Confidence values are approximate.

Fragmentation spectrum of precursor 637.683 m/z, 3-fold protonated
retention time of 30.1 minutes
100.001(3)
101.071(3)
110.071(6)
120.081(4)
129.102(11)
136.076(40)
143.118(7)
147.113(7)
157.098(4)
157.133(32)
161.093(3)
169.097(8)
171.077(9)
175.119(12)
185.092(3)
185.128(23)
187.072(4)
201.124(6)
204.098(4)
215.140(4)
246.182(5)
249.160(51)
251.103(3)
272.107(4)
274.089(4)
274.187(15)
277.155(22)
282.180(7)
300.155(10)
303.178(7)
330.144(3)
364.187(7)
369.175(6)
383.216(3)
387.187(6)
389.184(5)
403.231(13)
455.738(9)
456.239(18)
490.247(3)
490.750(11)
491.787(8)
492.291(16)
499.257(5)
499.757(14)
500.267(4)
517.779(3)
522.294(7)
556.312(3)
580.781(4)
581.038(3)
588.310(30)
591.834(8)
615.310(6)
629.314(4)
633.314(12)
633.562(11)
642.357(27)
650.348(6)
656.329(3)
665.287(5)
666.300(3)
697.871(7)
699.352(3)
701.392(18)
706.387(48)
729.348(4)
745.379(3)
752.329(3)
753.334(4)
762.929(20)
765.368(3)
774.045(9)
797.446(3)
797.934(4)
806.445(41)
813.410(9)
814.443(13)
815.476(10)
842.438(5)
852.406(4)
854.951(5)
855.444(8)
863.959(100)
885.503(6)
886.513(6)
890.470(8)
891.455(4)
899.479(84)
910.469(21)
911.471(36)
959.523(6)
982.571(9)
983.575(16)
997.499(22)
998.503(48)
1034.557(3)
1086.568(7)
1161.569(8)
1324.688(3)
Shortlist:
1. IADSLQTALRINPDEVR (moderate)
2. LADSLQTALRINPDEVR (very weak)
Neutral mass: 1910.027 Da
Annotation (best match): y1 = 175.12; y2 = 274.19; y3 = 403.23; y5 = 615.31; y6 = 729.35; y7 = 842.44; y9(2+) = 556.31; y10(2+) = 591.83; y11(2+) = 642.36; y12(2+) = 706.39; y13(2+) = 762.93; y14(2+) = 806.45; y15(2+) = 863.96; y16(2+) = 899.48; b2 = 185.13; b3 = 300.16; b4 = 387.19; b5 = 500.27; y12-17(2+) = 697.87; y14-18(2+) = 797.45; y14-17(2+) = 797.93; y15-18(2+) = 854.95; y15-17(2+) = 855.44; y16-18(2+) = 890.47; b4-18 = 369.18; a2 = 157.13; internal AD = 187.07; internal SL = 201.12; immonium Q = 101.07

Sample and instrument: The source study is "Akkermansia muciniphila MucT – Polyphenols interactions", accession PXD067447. The sample comes from Akkermansia muciniphila ATCC BAA-835. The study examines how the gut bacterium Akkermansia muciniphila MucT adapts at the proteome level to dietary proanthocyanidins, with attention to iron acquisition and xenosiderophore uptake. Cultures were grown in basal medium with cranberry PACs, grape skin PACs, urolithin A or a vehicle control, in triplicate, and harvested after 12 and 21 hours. The digesting enzyme was trypsin. MS instrument: Orbitrap Exploris 480 | fragmentation: HCD.